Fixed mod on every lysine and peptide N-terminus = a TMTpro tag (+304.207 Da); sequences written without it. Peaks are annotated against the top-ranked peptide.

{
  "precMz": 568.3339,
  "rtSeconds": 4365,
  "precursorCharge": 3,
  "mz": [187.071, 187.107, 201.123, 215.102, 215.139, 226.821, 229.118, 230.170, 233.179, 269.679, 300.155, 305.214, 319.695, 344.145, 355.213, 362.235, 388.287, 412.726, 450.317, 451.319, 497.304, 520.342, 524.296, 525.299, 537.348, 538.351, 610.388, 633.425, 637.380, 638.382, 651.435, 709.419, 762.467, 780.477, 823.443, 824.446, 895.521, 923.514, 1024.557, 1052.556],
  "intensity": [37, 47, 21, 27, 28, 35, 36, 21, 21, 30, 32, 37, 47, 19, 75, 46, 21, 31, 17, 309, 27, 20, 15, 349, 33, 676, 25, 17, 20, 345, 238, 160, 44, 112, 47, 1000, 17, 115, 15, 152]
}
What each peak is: y1 +K = 451.32, y2 +S = 538.35, y2++ = 269.68, y3 +L = 651.44, y4 +E = 780.48, b1 +G = 362.24, b2 +Y = 525.30, b3 +L = 638.38, b4 +A = 709.42, b5 +D = 824.45, b6 +V = 923.51, b7 +E = 1052.56, y2-H2O = 520.34, y3-H2O = 633.43, y4-H2O = 762.47, a2 = 497.30, a3 = 610.39, a6 = 895.52, a7 = 1024.56, internal AD = 187.07, internal DV-CO = 187.11, internal LS = 201.12, internal DV = 215.10, internal VE = 229.12, internal LAD = 300.16, internal DVE = 344.15, whole tag = 305.21
Rank 1: GYLADVELSK 99%
Precursor error: +0.0 ppm; Share of listed intensity explained: 91%; Bonds covered: 9 of 9; Precursor neutral mass: 1701.980 Da; Stretches of unproven order: none

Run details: The protease used was trypsin. The peptides were measured on Orbitrap Fusion Lumos.